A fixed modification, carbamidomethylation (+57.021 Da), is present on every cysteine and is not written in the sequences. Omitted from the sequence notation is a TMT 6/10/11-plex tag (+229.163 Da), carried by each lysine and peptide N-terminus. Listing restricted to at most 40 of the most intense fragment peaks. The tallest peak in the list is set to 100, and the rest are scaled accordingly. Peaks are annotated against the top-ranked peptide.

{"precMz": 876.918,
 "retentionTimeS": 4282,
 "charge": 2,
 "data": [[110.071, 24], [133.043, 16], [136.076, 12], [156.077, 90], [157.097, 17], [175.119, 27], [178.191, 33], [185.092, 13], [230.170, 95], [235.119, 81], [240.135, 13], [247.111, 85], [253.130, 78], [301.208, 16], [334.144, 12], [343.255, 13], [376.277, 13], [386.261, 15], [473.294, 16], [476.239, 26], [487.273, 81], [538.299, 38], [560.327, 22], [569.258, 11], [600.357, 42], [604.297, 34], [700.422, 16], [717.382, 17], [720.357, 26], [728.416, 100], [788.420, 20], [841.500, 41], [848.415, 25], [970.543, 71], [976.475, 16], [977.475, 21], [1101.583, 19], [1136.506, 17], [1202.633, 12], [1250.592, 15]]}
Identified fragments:
* 247.111 = y2 +PM
* 334.144 = y3 +S
* 386.261 = b2 +GV
* 473.294 = b3 +S
* 560.327 = b4 +S
* 720.357 = b5 +C
* 848.415 = b6 +Q
* 976.475 = b7 +Q
* 1136.506 = b8 +C
* 133.043 = imm C(cam)
* 230.170 = intact tag
Match: GVSSCQQCLAVSPM
Posterior probability: 0.99
Mods: only the fixed ones; Chemical formula: C68[13C]4H122N19[15N]O24S3; Bonds covered: 9 of 13; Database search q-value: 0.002; Specificity: one end was not made by the enzyme

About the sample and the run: This sample is of Homo sapiens origin. Enzymatic digestion was performed using trypsin. Acquired on Q Exactive with HCD.